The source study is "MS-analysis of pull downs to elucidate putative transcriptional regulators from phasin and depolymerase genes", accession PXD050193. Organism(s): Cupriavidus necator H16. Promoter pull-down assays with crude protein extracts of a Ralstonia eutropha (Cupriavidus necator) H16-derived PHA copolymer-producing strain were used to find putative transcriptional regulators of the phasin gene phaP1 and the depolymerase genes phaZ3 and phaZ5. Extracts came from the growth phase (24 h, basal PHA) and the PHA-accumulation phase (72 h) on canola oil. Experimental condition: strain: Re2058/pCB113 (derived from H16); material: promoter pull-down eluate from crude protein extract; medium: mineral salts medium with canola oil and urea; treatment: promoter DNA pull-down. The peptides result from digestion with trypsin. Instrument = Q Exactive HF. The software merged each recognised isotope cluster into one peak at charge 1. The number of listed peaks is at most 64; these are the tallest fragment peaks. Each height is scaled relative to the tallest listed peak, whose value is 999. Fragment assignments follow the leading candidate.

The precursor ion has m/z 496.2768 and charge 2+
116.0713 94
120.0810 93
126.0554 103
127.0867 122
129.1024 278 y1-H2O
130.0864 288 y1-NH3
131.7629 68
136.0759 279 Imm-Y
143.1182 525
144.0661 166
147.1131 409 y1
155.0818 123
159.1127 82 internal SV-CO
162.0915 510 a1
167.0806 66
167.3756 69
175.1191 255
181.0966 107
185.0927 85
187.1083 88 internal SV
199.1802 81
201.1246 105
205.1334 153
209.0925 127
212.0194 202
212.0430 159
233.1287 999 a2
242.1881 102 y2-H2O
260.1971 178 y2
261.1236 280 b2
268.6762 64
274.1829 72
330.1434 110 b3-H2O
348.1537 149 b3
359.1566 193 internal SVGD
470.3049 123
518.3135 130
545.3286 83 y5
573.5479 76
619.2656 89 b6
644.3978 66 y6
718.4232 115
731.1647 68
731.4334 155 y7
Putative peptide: (+26)-YASVGDIIK (confidence 0.85)
PTMs: an acetaldehyde adduct on the N-terminus
Backbone bonds with an ion: 6 of 8
From protein: Large ribosomal subunit protein uL14 (rplN, Q0K629)
Location: 32-40